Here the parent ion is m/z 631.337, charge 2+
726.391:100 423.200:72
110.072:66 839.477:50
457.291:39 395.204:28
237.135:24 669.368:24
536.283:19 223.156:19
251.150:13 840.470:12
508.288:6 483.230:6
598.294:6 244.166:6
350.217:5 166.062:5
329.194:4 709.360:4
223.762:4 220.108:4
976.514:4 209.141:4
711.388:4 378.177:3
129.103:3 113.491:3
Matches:
1. ADVHIGPDGRPK: almost certain
PTMs: none | Chemical formula: C54H88N18O17 | Theoretical neutral mass: 1260.6575 Da | Intensity explained: 90% | Protein match: RRM domain-containing protein (SMACR_08294, A0A8S8ZQ09) | Residues: 203-214 | Observed mass: 1260.659 Da | Order taken from the database: A1-H4, P7-D8, G9-R10, P11-K12
Fragment assignments: 726.391 [y7], 423.200 [b4], 110.072 [imm H], 839.477 [y8], 457.291 [y4], 395.204 [a4], 237.135 [internal VH], 669.368 [y6], 536.283 [b5], 223.156 [internal HI-CO], 251.150 [internal HI], 508.288 [a5], 244.166 [y2], 350.217 [internal VHI], 709.360 [y7-NH3], 209.141 [internal VH-CO], 129.103 [y1-H2O]

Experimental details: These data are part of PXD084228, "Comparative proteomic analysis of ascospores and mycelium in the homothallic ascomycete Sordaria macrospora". Derived from Sordaria macrospora. The sample was digested using trypsin. How were the spectra acquired? On Q Exactive HF, using HCD.